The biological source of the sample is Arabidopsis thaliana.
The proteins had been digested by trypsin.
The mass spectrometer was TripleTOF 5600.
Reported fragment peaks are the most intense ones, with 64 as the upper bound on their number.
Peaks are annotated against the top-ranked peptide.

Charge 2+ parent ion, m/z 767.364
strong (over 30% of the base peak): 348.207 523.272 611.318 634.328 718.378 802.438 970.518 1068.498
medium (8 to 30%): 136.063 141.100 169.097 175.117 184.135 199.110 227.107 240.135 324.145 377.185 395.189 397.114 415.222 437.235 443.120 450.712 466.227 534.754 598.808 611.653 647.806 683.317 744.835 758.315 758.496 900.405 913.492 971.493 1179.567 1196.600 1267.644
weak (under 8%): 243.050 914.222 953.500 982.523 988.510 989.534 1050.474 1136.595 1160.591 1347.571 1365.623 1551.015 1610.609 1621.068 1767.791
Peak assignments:
m/z 141.100: a2
m/z 169.097: b2
m/z 175.117: y1
m/z 240.135: b3
m/z 395.189: PAPE internal
m/z 437.235: y9-H3PO4++
m/z 450.712: y8++
m/z 466.227: b5
m/z 523.272: y5
m/z 534.754: y10++
m/z 598.808: y12-H3PO4++
m/z 634.328: b7
m/z 647.806: y12++
m/z 683.317: y13++
m/z 718.378: parent-H3PO4++
m/z 802.438: y8-H3PO4
m/z 900.405: y8
m/z 913.492: b10-H3PO4
m/z 970.518: y10-H3PO4
m/z 1050.474: y10-H2O
m/z 1068.498: y10
m/z 1196.600: y12-H3PO4
m/z 1267.644: y13-H3PO4
m/z 1365.623: y13
Ranked matches:
  APAPEPAPLS(ph)PGGHR | secure
Molecular formula: C64H101N20O22P; Monoisotopic mass: 1532.7137 Da; Explained intensity: 63%; Precursor neutral mass: 1532.713 Da; Residues the ladder does not order: A1-P2, P4-E5, P6-A7, P8-S10, P11-H14